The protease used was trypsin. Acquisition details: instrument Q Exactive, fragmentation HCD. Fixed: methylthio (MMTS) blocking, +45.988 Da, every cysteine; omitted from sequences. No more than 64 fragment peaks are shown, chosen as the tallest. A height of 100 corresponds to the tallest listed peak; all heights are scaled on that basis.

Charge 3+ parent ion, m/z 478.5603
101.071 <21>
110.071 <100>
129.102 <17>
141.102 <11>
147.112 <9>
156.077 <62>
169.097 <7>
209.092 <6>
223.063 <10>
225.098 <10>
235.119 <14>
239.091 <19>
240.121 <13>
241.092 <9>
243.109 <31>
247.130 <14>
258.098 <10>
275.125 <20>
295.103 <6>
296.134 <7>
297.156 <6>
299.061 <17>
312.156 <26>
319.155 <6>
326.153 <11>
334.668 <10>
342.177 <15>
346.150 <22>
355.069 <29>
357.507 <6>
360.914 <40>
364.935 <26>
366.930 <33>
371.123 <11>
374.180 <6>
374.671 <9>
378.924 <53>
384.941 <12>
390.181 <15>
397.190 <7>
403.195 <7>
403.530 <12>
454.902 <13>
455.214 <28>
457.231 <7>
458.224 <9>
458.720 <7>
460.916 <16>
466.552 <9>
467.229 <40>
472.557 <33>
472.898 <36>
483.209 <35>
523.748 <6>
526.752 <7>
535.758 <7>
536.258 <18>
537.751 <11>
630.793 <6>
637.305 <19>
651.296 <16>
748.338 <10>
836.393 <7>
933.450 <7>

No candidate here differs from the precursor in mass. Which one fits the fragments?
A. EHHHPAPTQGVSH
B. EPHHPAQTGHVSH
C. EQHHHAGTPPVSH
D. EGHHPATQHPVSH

EPHHPAQTGHVSH, labeled B.

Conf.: confident, 99%
Annotation: y1 (156.077), y2 (243.109), y3 (342.177), y4^2 (240.121), y5 (536.258), y6 (637.305), y6^2 (319.155), y8 (836.393), y9 (933.450), y9^2 (467.229), y10^2 (535.758), y10^3 (357.507), y11^3 (403.195), y2-H2O (225.098), y7-NH3 (748.338), y7-H2O^2 (374.180), y7-NH3^2 (374.671), y9-H2O^2 (458.224), y9-NH3^2 (458.720), y10-H2O^2 (526.752), b2-H2O (209.092), b3-H2O (346.150), b4-H2O (483.209), b6-H2O (651.296), b6-H2O^2 (326.153), b7-H2O^2 (390.181), b10-H2O^2 (537.751), b12-H2O^2 (630.793), prec-H2O^3 (472.557), int. PA-CO (141.102), int. PA (169.097), int. PH (235.119), int. HH-CO (247.130), int. HH (275.125), int. TGH (296.134), int. PAQ (297.156), immonium Q (101.071), immonium H (110.071)